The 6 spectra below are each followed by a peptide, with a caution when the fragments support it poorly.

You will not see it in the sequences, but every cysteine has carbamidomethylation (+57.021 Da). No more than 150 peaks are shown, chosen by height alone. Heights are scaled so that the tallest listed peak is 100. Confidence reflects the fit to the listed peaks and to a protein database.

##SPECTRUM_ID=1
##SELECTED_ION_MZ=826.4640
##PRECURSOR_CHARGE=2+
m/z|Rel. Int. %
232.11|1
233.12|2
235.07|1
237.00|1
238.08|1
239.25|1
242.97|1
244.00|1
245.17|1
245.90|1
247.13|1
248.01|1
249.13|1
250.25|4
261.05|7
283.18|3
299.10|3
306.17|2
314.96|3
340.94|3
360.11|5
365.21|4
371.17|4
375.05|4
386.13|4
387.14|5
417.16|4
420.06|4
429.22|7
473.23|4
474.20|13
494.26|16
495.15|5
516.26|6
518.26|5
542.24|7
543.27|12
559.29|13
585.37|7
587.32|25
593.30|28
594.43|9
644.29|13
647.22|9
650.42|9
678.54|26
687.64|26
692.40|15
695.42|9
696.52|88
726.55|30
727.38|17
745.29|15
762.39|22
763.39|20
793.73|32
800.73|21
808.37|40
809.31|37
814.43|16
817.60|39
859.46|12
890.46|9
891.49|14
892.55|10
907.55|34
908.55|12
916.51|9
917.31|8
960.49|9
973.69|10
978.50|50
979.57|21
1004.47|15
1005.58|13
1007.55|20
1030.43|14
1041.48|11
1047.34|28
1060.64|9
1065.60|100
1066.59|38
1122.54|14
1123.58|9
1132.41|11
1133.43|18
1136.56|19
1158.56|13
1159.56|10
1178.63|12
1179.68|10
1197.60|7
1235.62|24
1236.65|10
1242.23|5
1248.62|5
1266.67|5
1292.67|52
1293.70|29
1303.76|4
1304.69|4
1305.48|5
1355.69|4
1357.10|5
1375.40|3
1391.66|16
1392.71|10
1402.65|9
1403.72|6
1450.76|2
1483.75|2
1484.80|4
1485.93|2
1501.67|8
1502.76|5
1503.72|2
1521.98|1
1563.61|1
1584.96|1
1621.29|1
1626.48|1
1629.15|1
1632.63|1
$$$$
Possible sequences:
1) IFVGGLSANTVVEDVK(+4.03) (prob. 0.99)
Chemical formula: C74H118[2H]4N18O24; Calculated mass: 1650.9130 Da; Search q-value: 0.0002; Measured neutral mass: 1650.913 Da
Annotated peaks: y10 1065.60 | y14 2+ 696.52 | y13 1292.67 | y9 978.50 | precursor-H2O 2+ 817.60 | y10 13C 1066.59 | y8 907.55 | y13 13C 1293.70 | y5 593.30 | b6 587.32 | y12 1235.62 | y9 13C 979.57 | y14 1391.66 | y4 494.26 | b8 745.29 | y6 692.40 | b5 474.20 | a6 559.29 | b12 1158.56 | y8 13C 908.55 | y11 1178.63 | b9 859.46 | b11-H2O 1041.48 | y12 13C 1236.65 | y14 13C 1392.71 | y11 13C 1179.68 | b12 13C 1159.56 | b10 960.49 | b14 1402.65 | y5 13C 594.43 | y8-NH3 890.46 | b15 1501.67 | b2 261.05 | b14 13C 1403.72 | b3 360.11 | y4 13C 495.15 | b15 13C 1502.76 | b4 417.16 | y3 365.21 | y2 250.25 | b15-NH3 1484.80 | b15-NH3 13C 1485.93 | b15-H2O 1483.75

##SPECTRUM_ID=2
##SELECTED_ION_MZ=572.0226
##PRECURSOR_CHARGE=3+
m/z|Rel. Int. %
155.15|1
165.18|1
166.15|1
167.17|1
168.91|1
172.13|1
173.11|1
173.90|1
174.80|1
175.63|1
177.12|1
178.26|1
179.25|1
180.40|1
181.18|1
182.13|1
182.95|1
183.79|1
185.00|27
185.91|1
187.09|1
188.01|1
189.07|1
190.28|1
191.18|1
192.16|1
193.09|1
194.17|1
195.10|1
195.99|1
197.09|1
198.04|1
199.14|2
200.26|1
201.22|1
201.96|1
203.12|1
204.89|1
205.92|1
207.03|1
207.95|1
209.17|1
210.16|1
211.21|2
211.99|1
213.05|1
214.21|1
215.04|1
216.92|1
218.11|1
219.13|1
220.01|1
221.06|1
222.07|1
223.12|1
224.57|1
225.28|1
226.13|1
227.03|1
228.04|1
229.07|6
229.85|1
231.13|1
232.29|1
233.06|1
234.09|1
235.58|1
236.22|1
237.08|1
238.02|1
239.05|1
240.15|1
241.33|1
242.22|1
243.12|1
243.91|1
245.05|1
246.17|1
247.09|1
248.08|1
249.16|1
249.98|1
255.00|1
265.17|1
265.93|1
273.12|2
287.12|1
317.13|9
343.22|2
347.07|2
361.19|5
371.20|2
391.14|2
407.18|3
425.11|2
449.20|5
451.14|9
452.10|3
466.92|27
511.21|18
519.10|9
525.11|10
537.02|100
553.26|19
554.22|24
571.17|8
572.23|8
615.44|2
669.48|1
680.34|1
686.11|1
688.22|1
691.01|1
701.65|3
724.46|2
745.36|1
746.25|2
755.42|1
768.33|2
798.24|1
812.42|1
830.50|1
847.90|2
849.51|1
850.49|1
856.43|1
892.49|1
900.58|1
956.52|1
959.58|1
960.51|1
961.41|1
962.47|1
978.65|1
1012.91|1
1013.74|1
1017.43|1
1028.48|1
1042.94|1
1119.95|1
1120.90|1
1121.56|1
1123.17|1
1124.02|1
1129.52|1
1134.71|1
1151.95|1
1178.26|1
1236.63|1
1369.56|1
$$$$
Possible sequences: no reliable match
Measured neutral mass: 1713.046 Da

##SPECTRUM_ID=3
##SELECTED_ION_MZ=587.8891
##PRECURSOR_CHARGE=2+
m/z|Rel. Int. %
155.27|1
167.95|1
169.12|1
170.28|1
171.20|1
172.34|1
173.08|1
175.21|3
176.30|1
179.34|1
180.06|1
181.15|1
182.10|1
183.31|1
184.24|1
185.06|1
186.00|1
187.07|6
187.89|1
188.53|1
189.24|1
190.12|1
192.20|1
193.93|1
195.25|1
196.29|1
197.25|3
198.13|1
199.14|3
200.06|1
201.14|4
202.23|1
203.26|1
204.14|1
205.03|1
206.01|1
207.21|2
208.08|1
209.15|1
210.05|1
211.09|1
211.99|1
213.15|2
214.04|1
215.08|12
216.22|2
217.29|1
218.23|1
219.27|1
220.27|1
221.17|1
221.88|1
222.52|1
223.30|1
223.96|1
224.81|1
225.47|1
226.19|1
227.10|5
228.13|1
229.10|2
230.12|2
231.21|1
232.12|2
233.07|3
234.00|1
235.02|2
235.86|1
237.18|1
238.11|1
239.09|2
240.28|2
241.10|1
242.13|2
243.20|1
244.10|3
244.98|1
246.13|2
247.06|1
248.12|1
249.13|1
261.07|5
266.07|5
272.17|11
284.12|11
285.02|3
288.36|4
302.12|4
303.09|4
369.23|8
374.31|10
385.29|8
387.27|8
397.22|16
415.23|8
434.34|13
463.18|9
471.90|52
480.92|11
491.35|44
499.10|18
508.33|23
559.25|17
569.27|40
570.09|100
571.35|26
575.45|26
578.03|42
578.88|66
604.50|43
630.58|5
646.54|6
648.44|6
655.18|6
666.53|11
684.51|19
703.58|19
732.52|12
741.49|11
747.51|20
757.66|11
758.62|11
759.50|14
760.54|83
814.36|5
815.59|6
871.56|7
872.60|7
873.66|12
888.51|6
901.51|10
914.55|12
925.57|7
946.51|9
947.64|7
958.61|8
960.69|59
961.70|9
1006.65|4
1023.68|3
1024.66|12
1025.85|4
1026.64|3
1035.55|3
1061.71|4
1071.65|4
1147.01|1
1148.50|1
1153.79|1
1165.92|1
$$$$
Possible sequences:
1) LTSLGVIGALVK(+4.03) (prob. 0.99)
Chemical formula: C54H95[2H]4N13O15; Calculated mass: 1173.7635 Da; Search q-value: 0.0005; Measured neutral mass: 1173.764 Da
Annotated peaks: y8 760.54 | precursor-H2O 2+ 578.88 | y10 960.69 | y10-H2O 2+ 471.90 | y5 491.35 | y6 604.50 | b6 571.35 | y7 703.58 | b7 684.51 | b4-H2O 397.22 | y4 434.34 | b11 1024.66 | y9 873.66 | b2 215.08 | b3-H2O 284.12 | y10 2+ 480.92 | b7-H2O 666.53 | b8 741.49 | y10 13C 961.70 | a4 387.27 | b4 415.23 | b10 925.57 | a2 187.07 | b3 302.12 | y11 1061.71 | b11 13C 1025.85 | b11-H2O 1006.65 | b2-H2O 197.25 | y2-H2O 232.12

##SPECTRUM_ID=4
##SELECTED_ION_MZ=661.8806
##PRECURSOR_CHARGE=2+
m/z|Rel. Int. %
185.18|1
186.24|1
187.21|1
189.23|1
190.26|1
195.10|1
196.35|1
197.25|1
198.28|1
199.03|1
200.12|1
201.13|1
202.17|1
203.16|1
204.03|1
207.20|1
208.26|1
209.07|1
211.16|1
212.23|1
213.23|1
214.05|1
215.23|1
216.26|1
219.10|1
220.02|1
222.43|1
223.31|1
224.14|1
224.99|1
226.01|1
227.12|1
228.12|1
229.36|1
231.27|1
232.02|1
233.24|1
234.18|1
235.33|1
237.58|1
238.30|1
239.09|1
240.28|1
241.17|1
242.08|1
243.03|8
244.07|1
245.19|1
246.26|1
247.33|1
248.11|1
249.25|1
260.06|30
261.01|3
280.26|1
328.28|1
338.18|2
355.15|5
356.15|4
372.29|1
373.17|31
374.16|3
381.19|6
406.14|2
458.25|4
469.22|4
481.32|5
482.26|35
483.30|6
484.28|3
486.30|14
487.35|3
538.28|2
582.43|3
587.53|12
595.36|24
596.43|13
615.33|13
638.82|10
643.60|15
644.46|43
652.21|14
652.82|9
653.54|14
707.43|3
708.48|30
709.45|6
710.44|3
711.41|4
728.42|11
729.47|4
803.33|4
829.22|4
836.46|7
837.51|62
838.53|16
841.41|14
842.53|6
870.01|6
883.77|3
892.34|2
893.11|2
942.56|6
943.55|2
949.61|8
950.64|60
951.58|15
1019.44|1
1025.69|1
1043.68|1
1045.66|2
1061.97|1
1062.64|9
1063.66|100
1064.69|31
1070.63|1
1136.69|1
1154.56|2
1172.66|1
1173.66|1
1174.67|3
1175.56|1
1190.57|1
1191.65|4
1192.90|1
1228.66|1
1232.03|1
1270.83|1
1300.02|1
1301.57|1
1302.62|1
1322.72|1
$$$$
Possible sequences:
1) MQLLEIITTEK(+4.03) (prob. 0.99)
Chemical formula: C58H99[2H]4N13O19S; Calculated mass: 1321.7465 Da; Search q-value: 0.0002; Measured neutral mass: 1321.747 Da
Annotated peaks: y9 1063.66 | y7 837.51 | y8 950.64 | y4 482.26 | b3 373.17 | y9 13C 1064.69 | y6 708.48 | b2 260.06 | y5 595.36 | y7 13C 838.53 | y8 13C 951.58 | b4 486.30 | b7 841.41 | b5 615.33 | y10-H2O 2+ 587.53 | b6 728.42 | precursor-H2O 2+ 652.82 | b2-NH3 243.03 | y3 381.19 | b8 942.56 | b7 13C 842.53 | y4 13C 483.30 | y6 13C 709.45 | b3-H2O 355.15 | a4 458.25 | y10 1191.65 | b4-NH3 469.22 | b6-NH3 711.41 | b6 13C 729.47 | b3 13C 374.16 | b4 13C 487.35 | y10-NH3 1174.67 | b8 13C 943.55 | y9-H2O 1045.66 | y10-NH3 13C 1175.56

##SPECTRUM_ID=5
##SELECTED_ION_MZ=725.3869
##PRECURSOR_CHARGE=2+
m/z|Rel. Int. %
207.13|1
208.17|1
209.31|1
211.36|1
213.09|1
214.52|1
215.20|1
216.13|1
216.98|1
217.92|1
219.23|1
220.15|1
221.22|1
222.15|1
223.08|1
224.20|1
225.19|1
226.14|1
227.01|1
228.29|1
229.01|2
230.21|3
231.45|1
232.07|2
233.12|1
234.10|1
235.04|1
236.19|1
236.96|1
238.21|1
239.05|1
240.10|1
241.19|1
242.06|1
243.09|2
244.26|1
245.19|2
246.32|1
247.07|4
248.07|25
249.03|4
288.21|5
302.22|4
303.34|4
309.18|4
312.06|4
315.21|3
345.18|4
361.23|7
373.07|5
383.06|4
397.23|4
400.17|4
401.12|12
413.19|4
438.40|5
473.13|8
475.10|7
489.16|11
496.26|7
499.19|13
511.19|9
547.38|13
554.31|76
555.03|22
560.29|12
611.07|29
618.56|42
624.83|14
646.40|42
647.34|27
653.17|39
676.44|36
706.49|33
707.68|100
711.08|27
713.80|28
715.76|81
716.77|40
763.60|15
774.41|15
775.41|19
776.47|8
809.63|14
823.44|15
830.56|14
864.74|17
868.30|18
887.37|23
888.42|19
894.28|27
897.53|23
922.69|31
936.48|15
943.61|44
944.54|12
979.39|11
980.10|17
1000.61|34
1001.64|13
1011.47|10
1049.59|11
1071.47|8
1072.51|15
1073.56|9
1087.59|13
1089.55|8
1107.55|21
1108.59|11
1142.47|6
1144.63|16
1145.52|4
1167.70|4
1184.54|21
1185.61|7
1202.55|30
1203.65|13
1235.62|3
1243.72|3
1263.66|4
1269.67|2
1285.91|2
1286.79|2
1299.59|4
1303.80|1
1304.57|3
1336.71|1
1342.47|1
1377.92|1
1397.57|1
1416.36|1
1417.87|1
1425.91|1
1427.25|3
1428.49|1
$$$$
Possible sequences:
1) ASFGSGPAVEWIPK(+4.03) (prob. 0.99)
Chemical formula: C68H96[2H]4N16O19; Calculated mass: 1448.7602 Da; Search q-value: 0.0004; Measured neutral mass: 1448.759 Da
Annotated peaks: y8 943.61 | y12 2+ 646.40 | y5 676.44 | y9 1000.61 | b12 1202.55 | y2 248.07 | b12-H2O 1184.54 | y6 775.41 | y11 1144.63 | b9 774.41 | b12 13C 1203.65 | y10 1087.59 | y4 547.38 | y9 13C 1001.64 | y8 13C 944.54 | b6-H2O 489.16 | y6 13C 776.47 | b11-H2O 1071.47 | b11 1089.55 | y3 361.23 | b12-H2O 13C 1185.61 | b3-H2O 288.21 | y11 13C 1145.52 | b4-H2O 345.18 | b13 1299.59 | y2-H2O 230.21

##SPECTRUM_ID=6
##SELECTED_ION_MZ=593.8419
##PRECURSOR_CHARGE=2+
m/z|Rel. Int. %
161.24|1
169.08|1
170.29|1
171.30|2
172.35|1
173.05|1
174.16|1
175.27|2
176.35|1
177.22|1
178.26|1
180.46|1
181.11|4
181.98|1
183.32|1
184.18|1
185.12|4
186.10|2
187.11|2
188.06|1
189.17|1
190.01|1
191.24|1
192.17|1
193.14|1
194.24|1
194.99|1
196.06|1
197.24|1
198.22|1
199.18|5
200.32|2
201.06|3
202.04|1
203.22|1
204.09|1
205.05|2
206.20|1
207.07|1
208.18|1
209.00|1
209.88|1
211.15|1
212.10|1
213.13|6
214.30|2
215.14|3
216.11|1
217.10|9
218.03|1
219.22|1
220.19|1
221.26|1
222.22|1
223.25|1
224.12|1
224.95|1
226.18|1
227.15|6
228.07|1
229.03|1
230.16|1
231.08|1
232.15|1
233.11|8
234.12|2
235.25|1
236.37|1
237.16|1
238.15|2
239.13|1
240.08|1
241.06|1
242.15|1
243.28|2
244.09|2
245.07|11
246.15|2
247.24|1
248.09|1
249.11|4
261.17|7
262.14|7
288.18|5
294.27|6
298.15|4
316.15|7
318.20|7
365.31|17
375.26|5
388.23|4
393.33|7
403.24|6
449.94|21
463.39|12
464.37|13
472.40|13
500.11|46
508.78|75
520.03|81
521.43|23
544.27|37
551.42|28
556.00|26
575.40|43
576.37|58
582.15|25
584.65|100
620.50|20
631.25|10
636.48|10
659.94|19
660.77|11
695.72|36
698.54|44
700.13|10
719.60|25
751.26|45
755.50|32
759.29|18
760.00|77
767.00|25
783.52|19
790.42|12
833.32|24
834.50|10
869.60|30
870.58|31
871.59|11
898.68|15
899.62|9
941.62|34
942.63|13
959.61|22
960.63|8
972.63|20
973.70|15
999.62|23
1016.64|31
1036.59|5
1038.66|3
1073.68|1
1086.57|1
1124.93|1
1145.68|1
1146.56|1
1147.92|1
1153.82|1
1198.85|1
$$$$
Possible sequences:
1) GIFNGFSVTLK(+4.03) (prob. 0.99)
Chemical formula: C56H83[2H]4N13O15; Calculated mass: 1185.6696 Da; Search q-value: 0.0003; Measured neutral mass: 1185.669 Da
Annotated peaks: precursor-H2O 2+ 584.65 | y9 2+ 508.78 | y6 698.54 | y7 755.50 | y9 1016.64 | y8 869.60 | y5 551.42 | y9-NH3 999.62 | y3 365.31 | y4 464.37 | b6 636.48 | b3 318.20 | b10 1036.59

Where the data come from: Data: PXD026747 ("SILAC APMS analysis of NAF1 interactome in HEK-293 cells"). The sample under study is from Homo sapiens. SILAC (light/medium/heavy) GFP-Trap IP, SDS-PAGE, ten gel slices, in-gel trypsin digestion, nanoLC on LTQ Orbitrap Elite, CID in ion trap. Digestion: trypsin. Instrument: LTQ Orbitrap Elite. MS2 resolution: low (0.5 m/z tolerance).